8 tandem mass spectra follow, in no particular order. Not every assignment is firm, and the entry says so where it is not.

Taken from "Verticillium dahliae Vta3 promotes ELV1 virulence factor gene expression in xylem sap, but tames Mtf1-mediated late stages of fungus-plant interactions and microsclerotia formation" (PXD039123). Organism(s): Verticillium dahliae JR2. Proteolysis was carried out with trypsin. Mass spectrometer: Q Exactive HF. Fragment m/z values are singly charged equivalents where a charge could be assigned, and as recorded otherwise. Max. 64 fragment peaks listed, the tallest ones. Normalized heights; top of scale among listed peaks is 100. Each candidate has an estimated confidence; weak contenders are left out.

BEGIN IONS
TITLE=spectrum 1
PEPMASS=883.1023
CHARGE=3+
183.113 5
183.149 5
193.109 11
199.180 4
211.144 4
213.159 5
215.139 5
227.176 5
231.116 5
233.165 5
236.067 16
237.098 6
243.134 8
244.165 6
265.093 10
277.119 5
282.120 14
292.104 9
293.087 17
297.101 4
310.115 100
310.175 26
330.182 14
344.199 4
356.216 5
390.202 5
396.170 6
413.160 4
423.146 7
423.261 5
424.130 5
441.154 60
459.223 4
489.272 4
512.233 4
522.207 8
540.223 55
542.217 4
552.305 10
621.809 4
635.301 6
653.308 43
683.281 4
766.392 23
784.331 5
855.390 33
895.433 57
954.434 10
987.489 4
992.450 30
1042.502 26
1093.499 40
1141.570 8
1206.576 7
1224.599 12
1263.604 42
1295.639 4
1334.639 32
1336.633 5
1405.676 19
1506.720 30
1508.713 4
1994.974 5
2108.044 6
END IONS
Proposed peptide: (+57.02)-DHMVLLEFVTAAGITHGMDELYK, probability 0.60; DH(+57.02)MVLLEFVTAAGITHGMDELYK, probability 0.15
Measured neutral mass: 2646.285 Da
Fragment matches (first sequence): 199.180: LL-CO internal; 213.159: VL internal; 215.139: IT internal; 227.176: LL internal; 231.116: MV internal; 243.134: LE internal; 277.119: EF internal; 282.120: a2; 292.104: b2-H2O; 310.115: b2; 310.175: y2; 344.199: MVL internal; 356.216: LLE internal; 390.202: LEF internal; 413.160: a3; 423.146: b3-H2O; 423.261: y3; 441.154: b3; 489.272: LEFV internal; 522.207: b4-H2O; 540.223: b4; 552.305: y4; 621.809: b10 2+; 635.301: b5-H2O; 653.308: b5; 766.392: b6; 855.390: y7; 895.433: b7; 992.450: y8; 1042.502: b8; 1093.499: y9; 1141.570: b9; 1206.576: y10; 1224.599: b10-H2O; 1263.604: y11; 1295.639: b11-H2O; 1334.639: y12; 1405.676: y13; 1506.720: y14; 1994.974: y18

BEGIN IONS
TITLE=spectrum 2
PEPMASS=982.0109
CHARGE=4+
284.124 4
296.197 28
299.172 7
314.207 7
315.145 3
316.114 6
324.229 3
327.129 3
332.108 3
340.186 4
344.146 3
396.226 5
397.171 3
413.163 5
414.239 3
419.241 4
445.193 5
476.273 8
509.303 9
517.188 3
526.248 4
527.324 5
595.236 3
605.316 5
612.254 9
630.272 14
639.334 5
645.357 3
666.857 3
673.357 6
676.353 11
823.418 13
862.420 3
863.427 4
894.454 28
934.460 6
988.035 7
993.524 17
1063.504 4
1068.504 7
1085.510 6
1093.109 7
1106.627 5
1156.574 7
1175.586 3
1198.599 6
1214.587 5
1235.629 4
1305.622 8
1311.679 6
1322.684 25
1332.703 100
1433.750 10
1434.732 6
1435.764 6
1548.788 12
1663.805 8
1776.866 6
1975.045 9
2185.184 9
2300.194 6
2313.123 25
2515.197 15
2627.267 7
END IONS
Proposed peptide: YLGPEIPAEDLLWQDPIPAVDH(+57.02)PLIDESDVAALKK, probability 0.15; YLGPEIPAEDLLWQDPIPAVDHPLIDESDVAALK(+57.02)K, probability 0.10
Measured neutral mass: 3924.014 Da
Fragment matches (first sequence): 645.357: a6; 673.357: b6; 988.035: y18 2+; 1085.510: b10; 1093.109: y20 2+; 1198.599: b11; 1311.679: b12; 1975.045: y18; 2185.184: y20; 2300.194: y21

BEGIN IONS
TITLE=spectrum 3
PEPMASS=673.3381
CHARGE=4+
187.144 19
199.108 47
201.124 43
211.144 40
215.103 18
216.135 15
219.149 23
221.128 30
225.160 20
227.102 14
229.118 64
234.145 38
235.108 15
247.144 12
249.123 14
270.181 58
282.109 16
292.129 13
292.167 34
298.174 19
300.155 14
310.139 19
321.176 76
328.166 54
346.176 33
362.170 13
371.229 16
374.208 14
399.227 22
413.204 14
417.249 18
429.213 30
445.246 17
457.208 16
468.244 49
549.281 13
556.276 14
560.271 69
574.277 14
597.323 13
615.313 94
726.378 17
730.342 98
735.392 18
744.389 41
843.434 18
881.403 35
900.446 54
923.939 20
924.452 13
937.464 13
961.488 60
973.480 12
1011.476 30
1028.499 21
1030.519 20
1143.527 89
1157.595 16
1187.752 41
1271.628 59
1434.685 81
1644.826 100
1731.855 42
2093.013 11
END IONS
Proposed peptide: GIVEPTFVDSPLYKDQGIDFFSSK via the M+1 peak, probability 0.99
PTMs: none | Bonds covered: 18 of 23 | Measured neutral mass: 2689.323 Da (M+1 peak) | Residues the ladder does not order: G1-V3, P5-T6, P11-L12, S23-K24
Fragment matches: 199.108: PT internal; 201.124: VE-CO internal; 211.144: PL internal; 215.103: VD internal; 216.135: y2-H2O; 219.149: FV-CO internal; 221.128: TF-CO internal; 227.102: EP internal; 229.118: VE internal; 234.145: y2; 235.108: FS internal; 247.144: FV internal; 249.123: TF internal; 270.181: b3; 292.167: YK internal; 298.174: SPL internal; 321.176: y3; 328.166: PTF-H2O internal; 346.176: PTF internal; 362.170: FVD internal; 371.229: a4; 374.208: PLY internal; 399.227: b4; 413.204: y7-H2O 2+; 445.246: PTFV internal; 468.244: y4; 560.271: PTFVD internal; 597.323: b6; 615.313: y5; 726.378: b7-H2O; 730.342: y6; 744.389: b7; 843.434: y7; 900.446: y8; 923.939: y16 2+; 973.480: y17 2+; 1011.476: y9-NH3; 1028.499: y9; 1143.527: y10; 1271.628: y11; 1434.685: y12; 1644.826: y14; 1731.855: y15; 2093.013: y18

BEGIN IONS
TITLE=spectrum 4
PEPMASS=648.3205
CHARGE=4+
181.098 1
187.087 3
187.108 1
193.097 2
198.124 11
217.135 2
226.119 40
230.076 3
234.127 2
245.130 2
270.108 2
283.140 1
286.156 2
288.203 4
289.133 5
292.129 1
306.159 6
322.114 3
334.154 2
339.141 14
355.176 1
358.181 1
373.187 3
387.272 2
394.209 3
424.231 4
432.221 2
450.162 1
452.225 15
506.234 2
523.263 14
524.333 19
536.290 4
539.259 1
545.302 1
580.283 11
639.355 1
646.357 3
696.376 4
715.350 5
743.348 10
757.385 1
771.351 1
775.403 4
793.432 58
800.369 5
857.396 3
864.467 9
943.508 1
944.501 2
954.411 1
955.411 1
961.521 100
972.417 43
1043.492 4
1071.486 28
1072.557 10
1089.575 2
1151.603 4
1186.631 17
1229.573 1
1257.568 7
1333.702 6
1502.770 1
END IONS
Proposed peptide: (+57.02)-SGHLAGYGGDVWFPQPAPGDHVLR, probability 0.65; SGH(+57.02)LAGYGGDVWFPQPAPGDHVLR, probability 0.10
Measured neutral mass: 2589.253 Da
Fragment matches (first sequence): 198.124: PQ-CO internal; 217.135: FP-CO internal; 226.119: PQ internal; 230.076: GGD internal; 245.130: FP internal; 270.108: PGD internal; 286.156: VW internal; 288.203: y2; 292.129: AGY internal; 306.159: WF-CO internal; 334.154: WF internal; 339.141: b3; 373.187: FPQ internal; 387.272: y3; 394.209: PQPA internal; 424.231: a4; 452.225: b4; 506.234: PGDHV internal; 523.263: b5; 524.333: y4; 536.290: y10-H2O 2+; 580.283: b6; 639.355: y5; 696.376: y6; 715.350: a7; 743.348: b7; 793.432: y7; 800.369: b8; 857.396: b9; 864.467: y8; 943.508: y9-H2O; 944.501: y9-NH3; 954.411: b10-H2O; 955.411: b10-H2O 13C; 961.521: y9; 972.417: b10; 1043.492: a11; 1071.486: b11; 1072.557: y10-NH3; 1089.575: y10; 1186.631: y11; 1229.573: a12; 1257.568: b12; 1333.702: y12; 1502.770: y13-NH3

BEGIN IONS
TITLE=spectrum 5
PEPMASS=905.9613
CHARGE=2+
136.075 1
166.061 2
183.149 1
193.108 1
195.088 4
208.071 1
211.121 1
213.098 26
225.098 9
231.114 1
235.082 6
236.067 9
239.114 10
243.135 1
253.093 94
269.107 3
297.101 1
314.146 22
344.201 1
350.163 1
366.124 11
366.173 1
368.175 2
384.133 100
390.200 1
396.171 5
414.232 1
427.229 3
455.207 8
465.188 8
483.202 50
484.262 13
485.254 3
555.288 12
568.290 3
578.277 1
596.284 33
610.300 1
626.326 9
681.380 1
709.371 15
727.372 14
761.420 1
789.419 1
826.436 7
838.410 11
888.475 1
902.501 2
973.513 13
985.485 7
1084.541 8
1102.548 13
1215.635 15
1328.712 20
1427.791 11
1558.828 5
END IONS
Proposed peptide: DHMVLLEFVTAAGITHG, probability 0.99
PTMs: none | Precursor error: -0.2 ppm | Bonds covered: 13 of 16 | Measured neutral mass: 1809.908 Da | Residues the ladder does not order: D1-H2, A12-G13, H16-G17
Fragment matches: 195.088: y2-H2O; 211.121: TH-CO internal; 213.098: y2; 225.098: a2; 231.114: MV internal; 235.082: b2-H2O; 239.114: TH internal; 243.135: LE internal; 253.093: b2; 269.107: HM internal; 314.146: y3; 344.201: MVL internal; 366.124: b3-H2O; 368.175: HMV internal; 384.133: b3; 390.200: LEF internal; 427.229: y4; 455.207: a4; 465.188: b4-H2O; 483.202: b4; 555.288: y6; 568.290: a5; 578.277: b5-H2O; 596.284: b5; 626.326: y7; 709.371: b6; 727.372: y8; 826.436: y9; 838.410: b7; 973.513: y10; 985.485: b8; 1084.541: b9; 1102.548: y11; 1215.635: y12; 1328.712: y13; 1427.791: y14; 1558.828: y15

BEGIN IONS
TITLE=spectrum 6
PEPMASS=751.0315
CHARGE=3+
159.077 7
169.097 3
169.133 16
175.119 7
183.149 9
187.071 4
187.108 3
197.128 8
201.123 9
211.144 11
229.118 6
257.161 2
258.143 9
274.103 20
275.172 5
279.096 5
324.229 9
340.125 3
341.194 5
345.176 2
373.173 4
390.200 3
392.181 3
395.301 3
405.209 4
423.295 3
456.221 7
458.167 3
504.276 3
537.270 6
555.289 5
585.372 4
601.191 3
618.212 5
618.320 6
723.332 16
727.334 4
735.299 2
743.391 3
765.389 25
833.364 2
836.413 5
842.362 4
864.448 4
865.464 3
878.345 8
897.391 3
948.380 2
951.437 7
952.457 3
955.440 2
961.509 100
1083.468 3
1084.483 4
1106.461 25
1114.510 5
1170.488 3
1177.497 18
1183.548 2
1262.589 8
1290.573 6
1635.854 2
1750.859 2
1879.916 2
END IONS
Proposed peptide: TGDVEDAPALDALPVFNVTER, carrying a sodium ion in place of a proton (+21.982 Da) at an undetermined site, probability 0.90
Measured neutral mass: 2250.073 Da
Fragment matches: 159.077: b2; 169.097: AP internal; 169.133: PV-CO internal; 175.119: y1; 183.149: LP-CO internal; 187.071: DA internal; 197.128: PV internal; 201.123: VT internal; 211.144: LP internal; 229.118: LD internal; 274.103: b3; 345.176: a4; 373.173: b4; 405.209: y3; 504.276: y4; 618.320: y5; 765.389: y6; 878.345: b9; 961.509: y8; 1106.461: b11; 1177.497: b12; 1262.589: a13; 1290.573: b13

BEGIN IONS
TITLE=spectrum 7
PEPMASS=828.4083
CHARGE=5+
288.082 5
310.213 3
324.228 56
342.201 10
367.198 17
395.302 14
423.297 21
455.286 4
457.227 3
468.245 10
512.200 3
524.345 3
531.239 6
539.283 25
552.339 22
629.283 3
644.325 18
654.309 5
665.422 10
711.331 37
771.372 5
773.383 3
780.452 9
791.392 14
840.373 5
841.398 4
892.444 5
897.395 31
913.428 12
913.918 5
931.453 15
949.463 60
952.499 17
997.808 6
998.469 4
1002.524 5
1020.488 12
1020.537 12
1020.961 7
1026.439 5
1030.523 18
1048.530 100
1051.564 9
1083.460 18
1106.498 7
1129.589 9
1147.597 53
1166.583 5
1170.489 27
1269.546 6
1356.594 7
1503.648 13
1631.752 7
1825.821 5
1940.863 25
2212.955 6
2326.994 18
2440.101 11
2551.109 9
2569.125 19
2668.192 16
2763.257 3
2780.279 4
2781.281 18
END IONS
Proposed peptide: SKGEELFTGVVPILVELDGDVN(+0.98)GHKFSVSGEGEGDATYGK, probability 0.95
PTMs: deamidation on N22 | Precursor error: -0.4 ppm | Bonds covered: 29 of 39 | Measured neutral mass: 4137.005 Da | Residues the ladder does not order: S1-E5, P12-I13, G19-V21, G23-H24, Y38-K40
Fragment matches: 288.082: DGD internal; 310.213: VPI internal; 324.228: PIL internal; 342.201: LVE internal; 367.198: y3; 423.297: VPIL internal; 455.286: ILVE internal; 457.227: VELD internal; 468.245: y4; 531.239: b5; 539.283: y5; 552.339: PILVE internal; 644.325: b6; 654.309: y6; 665.422: PILVEL internal; 711.331: y7; 773.383: b7-H2O; 791.392: b7; 840.373: y8; 892.444: b8; 897.395: y9; 913.428: y18 2+; 931.453: b9-H2O; 949.463: b9; 997.808: y29 3+; 1020.537: a10; 1026.439: y10; 1030.523: b10-H2O; 1048.530: b10; 1083.460: y11; 1106.498: y22 2+; 1129.589: b11-H2O; 1147.597: b11; 1170.489: y12; 1269.546: y13; 1356.594: y14; 1503.648: y15; 1631.752: y16; 1825.821: y18; 1940.863: y19; 2326.994: y23; 2440.101: y24; 2551.109: y25-H2O; 2569.125: y25; 2668.192: y26; 2763.257: y27-H2O; 2781.281: y27

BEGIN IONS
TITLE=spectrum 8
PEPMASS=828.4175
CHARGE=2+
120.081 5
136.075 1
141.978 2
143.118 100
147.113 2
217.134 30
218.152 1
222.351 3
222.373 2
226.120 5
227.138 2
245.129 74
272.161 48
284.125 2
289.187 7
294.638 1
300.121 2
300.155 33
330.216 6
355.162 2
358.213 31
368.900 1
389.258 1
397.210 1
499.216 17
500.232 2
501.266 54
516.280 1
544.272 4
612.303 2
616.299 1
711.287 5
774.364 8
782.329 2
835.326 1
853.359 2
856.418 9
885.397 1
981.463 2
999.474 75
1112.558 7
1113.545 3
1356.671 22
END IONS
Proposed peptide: (+57.02)-IEPFLPQGTDPDAAK, probability 0.70
Measured neutral mass: 1654.820 Da
Fragment matches: 120.081: Imm-F; 143.118: a1; 147.113: y1; 217.134: PF-CO internal; 218.152: y2; 226.120: PQ internal; 245.129: PF internal; 272.161: a2; 284.125: PDA internal; 289.187: y3; 300.155: b2; 355.162: PDAA internal; 358.213: PFL internal; 397.210: b3; 499.216: PQGTD internal; 501.266: y5; 516.280: a4; 544.272: b4; 616.299: y6; 774.364: y8; 885.397: y9-NH3; 981.463: y10-H2O; 999.474: y10; 1112.558: y11; 1356.671: y13